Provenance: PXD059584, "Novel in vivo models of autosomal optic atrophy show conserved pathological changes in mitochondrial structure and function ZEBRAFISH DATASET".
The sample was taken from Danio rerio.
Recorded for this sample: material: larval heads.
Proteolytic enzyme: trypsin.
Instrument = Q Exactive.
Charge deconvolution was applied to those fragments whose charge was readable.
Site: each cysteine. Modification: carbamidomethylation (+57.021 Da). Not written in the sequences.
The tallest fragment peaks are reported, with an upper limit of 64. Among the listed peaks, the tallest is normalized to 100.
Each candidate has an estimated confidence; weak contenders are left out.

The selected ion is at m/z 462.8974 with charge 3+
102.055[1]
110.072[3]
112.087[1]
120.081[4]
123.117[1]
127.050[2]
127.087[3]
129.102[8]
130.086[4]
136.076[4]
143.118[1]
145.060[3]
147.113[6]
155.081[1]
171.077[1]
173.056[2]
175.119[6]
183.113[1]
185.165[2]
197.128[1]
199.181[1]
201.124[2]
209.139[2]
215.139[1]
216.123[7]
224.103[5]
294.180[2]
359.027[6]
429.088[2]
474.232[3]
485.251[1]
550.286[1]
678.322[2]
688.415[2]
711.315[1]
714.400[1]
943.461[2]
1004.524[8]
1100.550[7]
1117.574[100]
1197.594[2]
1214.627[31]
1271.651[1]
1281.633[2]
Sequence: DGPP(ox)GLRGFP(ox)GER
Est. probability: 75%
Precursor neutral mass: 1385.670 Da
Marked peaks:
imm E 102.055
imm R-NH3 112.087
imm F 120.081
GP-CO internal 127.087
a2 145.060
GP internal 155.081
P(ox)G internal 171.077
b2 173.056
y1 175.119
y4 474.232
y10-H2O++ 550.286
y6 678.322
y9 1004.524
y10-NH3 1100.550
y10 1117.574
y11-NH3 1197.594
y11 1214.627
y12 1271.651